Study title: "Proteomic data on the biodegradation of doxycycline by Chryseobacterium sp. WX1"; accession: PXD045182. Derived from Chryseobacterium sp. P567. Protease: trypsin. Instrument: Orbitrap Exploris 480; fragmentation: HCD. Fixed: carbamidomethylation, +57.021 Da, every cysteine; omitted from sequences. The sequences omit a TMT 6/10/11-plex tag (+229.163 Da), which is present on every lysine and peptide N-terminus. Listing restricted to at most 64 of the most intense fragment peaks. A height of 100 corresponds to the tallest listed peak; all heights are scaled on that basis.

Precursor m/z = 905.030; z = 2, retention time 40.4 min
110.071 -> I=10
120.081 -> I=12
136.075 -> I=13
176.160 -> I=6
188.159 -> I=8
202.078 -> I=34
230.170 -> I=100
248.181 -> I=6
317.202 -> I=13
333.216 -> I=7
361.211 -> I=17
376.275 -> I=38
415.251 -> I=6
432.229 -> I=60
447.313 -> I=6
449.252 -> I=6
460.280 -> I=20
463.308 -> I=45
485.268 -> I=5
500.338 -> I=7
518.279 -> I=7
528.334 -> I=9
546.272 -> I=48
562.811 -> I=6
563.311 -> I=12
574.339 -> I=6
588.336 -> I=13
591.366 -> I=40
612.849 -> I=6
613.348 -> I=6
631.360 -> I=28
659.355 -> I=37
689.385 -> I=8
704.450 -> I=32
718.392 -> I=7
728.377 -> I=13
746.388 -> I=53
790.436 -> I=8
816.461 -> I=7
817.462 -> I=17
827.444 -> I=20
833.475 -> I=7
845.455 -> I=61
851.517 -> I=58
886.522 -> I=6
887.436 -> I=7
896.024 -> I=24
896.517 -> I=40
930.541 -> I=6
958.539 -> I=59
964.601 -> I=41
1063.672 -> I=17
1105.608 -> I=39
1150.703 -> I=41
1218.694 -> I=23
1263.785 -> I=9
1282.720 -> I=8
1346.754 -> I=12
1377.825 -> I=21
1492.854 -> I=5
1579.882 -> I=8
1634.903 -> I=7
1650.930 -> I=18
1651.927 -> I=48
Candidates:
1. SN(deam)NISVIFLQSK: secure, 98%
Modified residues: deamidation on N2
Formula: C76[13C]8H139N17[15N]2O24
Matched intensity: 76%
Cleavages seen: 11 of 11
From protein: OmpH family outer membrane protein (EU348_12735, A0A411DNP3)
Protein positions: 146-157
Neutral mass: 1808.045 Da
Stretches of unproven order: none
Assigned peaks:
m/z 376.275: y1 +K
m/z 463.308: y2 +S
m/z 591.366: y3 +Q
m/z 704.450: y4 +L
m/z 851.517: y5 +F
m/z 964.601: y6 +I
m/z 1063.672: y7 +V
m/z 1150.703: y8 +S
m/z 1263.785: y9 +I
m/z 1377.825: y10 +N
m/z 1492.854: y11 +N(deam)
m/z 317.202: b1 +S
m/z 432.229: b2 +N(deam)
m/z 546.272: b3 +N
m/z 659.355: b4 +I
m/z 746.388: b5 +S
m/z 845.455: b6 +V
m/z 958.539: b7 +I
m/z 1105.608: b8 +F
m/z 1218.694: b9 +L
m/z 1346.754: b10 +Q
m/z 574.339: y3-NH3
m/z 728.377: b5-H2O
m/z 827.444: b6-H2O
m/z 518.279: a3
m/z 631.360: a4
m/z 718.392: a5
m/z 817.462: a6
m/z 930.541: a7
m/z 896.024: prec-H2O^2
m/z 896.517: prec-NH3^2
m/z 120.081: immonium F
m/z 230.170: intact tag